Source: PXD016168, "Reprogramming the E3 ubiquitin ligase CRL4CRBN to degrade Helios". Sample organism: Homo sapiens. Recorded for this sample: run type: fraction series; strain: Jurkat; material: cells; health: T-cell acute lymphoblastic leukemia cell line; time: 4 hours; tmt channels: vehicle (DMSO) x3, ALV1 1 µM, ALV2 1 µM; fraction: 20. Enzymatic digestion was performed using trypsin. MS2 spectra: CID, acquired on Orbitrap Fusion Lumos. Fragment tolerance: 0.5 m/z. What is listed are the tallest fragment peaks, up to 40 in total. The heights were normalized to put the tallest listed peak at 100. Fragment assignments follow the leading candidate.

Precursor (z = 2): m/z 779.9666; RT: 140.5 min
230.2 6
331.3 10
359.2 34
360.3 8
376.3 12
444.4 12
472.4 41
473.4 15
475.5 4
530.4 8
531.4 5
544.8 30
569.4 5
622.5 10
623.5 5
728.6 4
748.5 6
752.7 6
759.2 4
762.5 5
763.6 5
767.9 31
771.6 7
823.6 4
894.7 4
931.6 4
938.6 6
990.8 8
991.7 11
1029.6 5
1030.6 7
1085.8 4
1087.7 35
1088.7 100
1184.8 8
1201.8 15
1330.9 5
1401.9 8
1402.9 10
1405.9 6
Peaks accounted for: y1 376.3, y2 475.5, y3 622.5, y7 990.8, y8 1087.7, y8²⁺ 544.8, b1 359.2, b2 472.4, b3 569.4, a1 331.3, a2 444.4, b1+i 360.3, b2+i 473.4
Match: [TMT6plex]-ELPPAAEFVK[TMT6plex]
Confidence: 0.99
Lower-ranked matches: none found
Calculated mass: 1557.9172 Da
Error: +0.9 ppm
Bonds covered: 6 of 9
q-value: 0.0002
Taxon: Homo sapiens
Observed mass: 1557.919 Da